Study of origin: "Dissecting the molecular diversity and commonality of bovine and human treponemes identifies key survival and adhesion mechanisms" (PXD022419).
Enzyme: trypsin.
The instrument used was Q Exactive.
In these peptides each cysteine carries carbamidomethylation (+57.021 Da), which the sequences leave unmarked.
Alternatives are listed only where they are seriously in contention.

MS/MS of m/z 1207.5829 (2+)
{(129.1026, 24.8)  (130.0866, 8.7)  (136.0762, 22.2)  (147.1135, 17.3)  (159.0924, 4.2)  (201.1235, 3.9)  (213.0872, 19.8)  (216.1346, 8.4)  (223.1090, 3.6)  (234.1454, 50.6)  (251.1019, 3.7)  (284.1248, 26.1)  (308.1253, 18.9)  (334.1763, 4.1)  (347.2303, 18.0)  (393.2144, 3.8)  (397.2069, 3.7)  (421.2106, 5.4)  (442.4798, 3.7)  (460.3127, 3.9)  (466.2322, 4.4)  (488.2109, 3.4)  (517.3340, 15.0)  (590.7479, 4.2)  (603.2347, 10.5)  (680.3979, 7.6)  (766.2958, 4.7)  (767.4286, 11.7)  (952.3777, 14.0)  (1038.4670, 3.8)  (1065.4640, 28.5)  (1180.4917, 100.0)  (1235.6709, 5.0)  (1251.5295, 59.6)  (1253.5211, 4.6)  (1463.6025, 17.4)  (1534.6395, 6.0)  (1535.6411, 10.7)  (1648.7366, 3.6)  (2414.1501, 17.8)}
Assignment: DTDRDYWLDAPDALSYGLISK
Conf.: firm, 99%
Formula: C108H160N26O37
Precursor error: +3.1 ppm
Bond coverage: 16 of 20
Observed mass: 2413.151 Da
Order not fixed by the main ion series: D1-R4, P11-D12
Ion assignments:
ion	m/z
y1-H2O	129.1026
y1-NH3	130.0866
Imm-Y	136.0762
y1	147.1135
Imm-W	159.0924
int LS	201.1235
int PD	213.0872
y2-H2O	216.1346
int SY-CO	223.1090
y2	234.1454
int SY	251.1019
int DAP	284.1248
int SYG	308.1253
int YGL	334.1763
y3	347.2303
int LDAP	397.2069
int LSYG	421.2106
y4	460.3127
b4	488.2109
y5	517.3340
b5	603.2347
y6	680.3979
b6	766.2958
y7	767.4286
b7	952.3777
b8	1065.4640
b9	1180.4917
b10	1251.5295
b12	1463.6025
b13	1534.6395
b13 iso1	1535.6411
p	2414.1501